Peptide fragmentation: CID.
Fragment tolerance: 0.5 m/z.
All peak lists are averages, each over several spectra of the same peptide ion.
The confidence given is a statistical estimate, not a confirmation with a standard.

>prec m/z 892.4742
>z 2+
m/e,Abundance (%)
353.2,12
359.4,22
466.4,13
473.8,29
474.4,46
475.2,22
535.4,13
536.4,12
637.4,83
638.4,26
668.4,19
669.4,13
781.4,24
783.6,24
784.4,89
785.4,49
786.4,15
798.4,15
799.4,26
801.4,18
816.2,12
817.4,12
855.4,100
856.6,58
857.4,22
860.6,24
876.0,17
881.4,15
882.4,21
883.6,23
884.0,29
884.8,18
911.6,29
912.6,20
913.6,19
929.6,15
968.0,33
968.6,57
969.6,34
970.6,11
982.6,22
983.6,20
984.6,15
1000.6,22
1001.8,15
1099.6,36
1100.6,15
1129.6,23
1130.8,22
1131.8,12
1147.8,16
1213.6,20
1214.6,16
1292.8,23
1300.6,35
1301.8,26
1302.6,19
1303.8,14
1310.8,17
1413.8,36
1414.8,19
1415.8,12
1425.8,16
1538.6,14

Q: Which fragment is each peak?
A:
- 855.4: y7
- 784.4: y6
- 637.4: y5
- 856.6: y7 iso1
- 968.6: y8
- 785.4: y6 iso1
- 474.4: y4
- 1099.6: y9
- 1413.8: y12
- 1300.6: y11
- 969.6: y8 iso1
- 911.6: b9-H2O
- 638.4: y5 iso1
- 799.4: b8-NH3
- 1129.6: b11-H2O
- 883.6: precursor-H2O++
- 1292.8: b12-H2O
- 359.4: y3
- 982.6: b10-H2O
- 1000.6: b10
- 1213.6: y10
- 912.6: b9-H2O iso1
- 1414.8: y12 iso1
- 668.4: b7-NH3
- 1310.8: b12
- 1214.6: y10 iso1
- 1147.8: b11
- 1425.8: b13
- 1100.6: y9 iso1
- 798.4: b8-H2O
- 929.6: b9
- 466.4: b5-H2O
- 353.2: b4-H2O

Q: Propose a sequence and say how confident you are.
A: TVGILSNMIAFYDLAR
How sure: 99%